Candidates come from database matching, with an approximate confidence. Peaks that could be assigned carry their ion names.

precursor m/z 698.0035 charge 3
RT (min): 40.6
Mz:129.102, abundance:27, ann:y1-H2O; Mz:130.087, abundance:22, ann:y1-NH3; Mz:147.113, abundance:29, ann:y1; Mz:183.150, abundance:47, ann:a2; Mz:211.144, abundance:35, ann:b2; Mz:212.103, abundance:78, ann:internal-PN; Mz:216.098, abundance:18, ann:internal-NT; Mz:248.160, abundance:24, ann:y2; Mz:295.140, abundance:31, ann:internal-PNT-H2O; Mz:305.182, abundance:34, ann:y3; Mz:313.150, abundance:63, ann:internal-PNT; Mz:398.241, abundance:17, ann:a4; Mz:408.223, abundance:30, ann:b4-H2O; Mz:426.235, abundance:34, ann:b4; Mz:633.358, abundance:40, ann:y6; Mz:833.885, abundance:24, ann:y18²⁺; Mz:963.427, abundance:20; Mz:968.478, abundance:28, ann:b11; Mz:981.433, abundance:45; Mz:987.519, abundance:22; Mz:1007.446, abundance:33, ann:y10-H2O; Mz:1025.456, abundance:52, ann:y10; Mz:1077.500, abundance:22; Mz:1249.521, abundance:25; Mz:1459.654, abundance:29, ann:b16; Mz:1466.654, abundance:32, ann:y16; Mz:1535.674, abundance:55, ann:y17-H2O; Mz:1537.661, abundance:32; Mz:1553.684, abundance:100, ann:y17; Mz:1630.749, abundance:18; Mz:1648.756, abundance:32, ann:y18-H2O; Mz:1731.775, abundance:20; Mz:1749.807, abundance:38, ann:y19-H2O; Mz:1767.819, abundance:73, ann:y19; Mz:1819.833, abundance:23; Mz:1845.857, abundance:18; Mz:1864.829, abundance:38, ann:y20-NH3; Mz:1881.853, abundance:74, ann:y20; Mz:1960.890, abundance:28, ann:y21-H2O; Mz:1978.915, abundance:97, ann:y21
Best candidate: LPNTLSGGGGNVPAADNTLGTK with a calcium ion in place of two protons (+37.947 Da); the site is not settled
Chance of being right: 90%
Alternatives: none
Taxon: Candidatus Methylomirabilis

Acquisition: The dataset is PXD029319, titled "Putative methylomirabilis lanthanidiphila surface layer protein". The sample was prepared from Candidatus Methylomirabilis lanthanidiphila. Sample details: material: enriched S-layer patches from bioreactor enrichment culture; medium: nitrite mineral medium with methane; extract: S-layer enrichment (SDS boiling, ultracentrifugation). Protein cleavage by trypsin. Acquisition instrument: Q Exactive.